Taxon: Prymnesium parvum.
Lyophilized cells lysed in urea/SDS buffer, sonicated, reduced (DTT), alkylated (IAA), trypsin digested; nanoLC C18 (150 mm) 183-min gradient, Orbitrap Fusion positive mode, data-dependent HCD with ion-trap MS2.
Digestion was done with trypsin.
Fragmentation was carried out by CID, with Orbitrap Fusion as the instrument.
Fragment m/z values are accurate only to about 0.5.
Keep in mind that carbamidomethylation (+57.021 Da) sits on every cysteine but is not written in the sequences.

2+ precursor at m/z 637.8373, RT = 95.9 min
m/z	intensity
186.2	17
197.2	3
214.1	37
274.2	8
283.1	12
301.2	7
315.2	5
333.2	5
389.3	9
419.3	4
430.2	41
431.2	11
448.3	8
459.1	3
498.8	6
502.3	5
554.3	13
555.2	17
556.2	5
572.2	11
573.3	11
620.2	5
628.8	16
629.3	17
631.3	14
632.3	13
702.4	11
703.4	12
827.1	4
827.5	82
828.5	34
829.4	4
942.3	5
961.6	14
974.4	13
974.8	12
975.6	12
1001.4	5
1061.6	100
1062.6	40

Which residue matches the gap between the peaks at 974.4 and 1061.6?
Observed 87.2, residue mass 87.0, matched to serine (S).

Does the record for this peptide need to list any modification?
No.

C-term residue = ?
Arginine, written R.

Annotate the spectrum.
a2 (186.2), b2-NH3 (197.2), b2 (214.1), y2 (274.2), b3-H2O (283.1), b3 (301.2), y3 (389.3), b4-H2O (430.2), b4 (448.3), y4 (502.3), precursor-H2O^2+ (628.8), y7 (827.5), y7 M+1 (828.5), y8 (974.4), b9 (1001.4), y9 (1061.6), y9 M+1 (1062.6)

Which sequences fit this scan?
NVSFPEVLDVR
Reliability: 98%

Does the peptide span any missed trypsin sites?
There are none.

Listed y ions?
y2, y3, y4, y7, y8 and y9.

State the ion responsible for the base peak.
m/z 1061.6 is assigned as y9, that is, the last 9 residues (SFPEVLDVR), charge 1+.